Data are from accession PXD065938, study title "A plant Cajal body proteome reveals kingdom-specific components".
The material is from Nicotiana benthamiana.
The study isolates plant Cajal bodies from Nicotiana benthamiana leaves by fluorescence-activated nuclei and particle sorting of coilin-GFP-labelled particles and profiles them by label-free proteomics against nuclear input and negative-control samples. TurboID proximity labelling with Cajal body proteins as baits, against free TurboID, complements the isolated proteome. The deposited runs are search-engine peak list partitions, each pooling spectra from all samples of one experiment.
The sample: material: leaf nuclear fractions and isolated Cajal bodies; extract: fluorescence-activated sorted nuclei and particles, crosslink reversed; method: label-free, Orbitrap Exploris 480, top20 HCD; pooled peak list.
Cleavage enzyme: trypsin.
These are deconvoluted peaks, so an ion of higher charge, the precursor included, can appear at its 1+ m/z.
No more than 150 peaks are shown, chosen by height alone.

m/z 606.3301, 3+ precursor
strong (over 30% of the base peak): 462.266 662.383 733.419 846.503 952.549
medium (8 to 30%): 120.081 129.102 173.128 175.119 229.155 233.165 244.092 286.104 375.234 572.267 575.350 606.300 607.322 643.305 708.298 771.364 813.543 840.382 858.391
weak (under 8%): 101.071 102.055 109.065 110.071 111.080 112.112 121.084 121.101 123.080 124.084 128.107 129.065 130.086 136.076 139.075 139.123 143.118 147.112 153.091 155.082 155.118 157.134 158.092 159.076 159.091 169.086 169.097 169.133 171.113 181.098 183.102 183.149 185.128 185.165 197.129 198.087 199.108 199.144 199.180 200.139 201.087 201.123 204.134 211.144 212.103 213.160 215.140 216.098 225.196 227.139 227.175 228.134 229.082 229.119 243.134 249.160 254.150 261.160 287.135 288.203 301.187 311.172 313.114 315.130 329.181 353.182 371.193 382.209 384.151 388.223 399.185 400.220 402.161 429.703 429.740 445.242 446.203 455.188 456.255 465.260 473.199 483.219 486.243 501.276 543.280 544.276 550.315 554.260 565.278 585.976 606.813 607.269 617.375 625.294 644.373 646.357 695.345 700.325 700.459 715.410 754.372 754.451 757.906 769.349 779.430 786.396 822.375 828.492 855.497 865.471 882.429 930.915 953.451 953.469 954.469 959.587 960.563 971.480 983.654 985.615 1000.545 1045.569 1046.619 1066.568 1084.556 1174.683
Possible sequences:
  AGDASAVAGASILASLSSLR - very strong
PTMs: none
Formula: C76H133N23O28
Calculated monoisotopic mass: 1815.9690 Da
Precursor mass error: -0.3 ppm
Cleavages seen: 18 of 19
Residues whose order the peaks leave open: A1-G2
Peak annotations:
y(7): 733.419
y(6): 662.383
y(8): 846.503
y(4): 462.266
b(11)-H2O: 840.382
y(5): 575.350
b(10): 771.364
b(3): 244.092
b(11): 858.391
y(3): 375.234
y(1): 175.119
b(7): 572.267
internal-SI-CO: 173.128
b(8): 643.305
internal-SI: 201.123
y(10): 1046.619
b(4): 315.130
b(12)-H2O: 953.469
b(6): 473.199
internal-LA: 185.128
internal-AV: 171.113
b(2): 129.065
b(9): 700.325
internal-LA-CO: 157.134
b(5)-H2O: 384.151
a(4): 287.135
internal-IL-CO: 199.180
internal-AS: 159.076
b(12)-H2O M+1: 954.469
y(9): 959.587
b(6)-H2O: 455.188
b(5): 402.161
internal-IL: 227.175
b(8)-H2O: 625.294
y(12): 1174.683
y(8)-H2O: 828.492
y(7)-H2O: 715.410
a(2): 101.071
y(2): 288.203
y(4)-NH3: 445.242
internal-ASAV: 329.181
y(6)-H2O: 644.373
b(12): 971.480
a(3): 216.098
b(7)-H2O: 554.260
internal-VAG: 228.134
b(13): 1084.556
y(1)-NH3: 158.092
internal-AV-CO: 143.118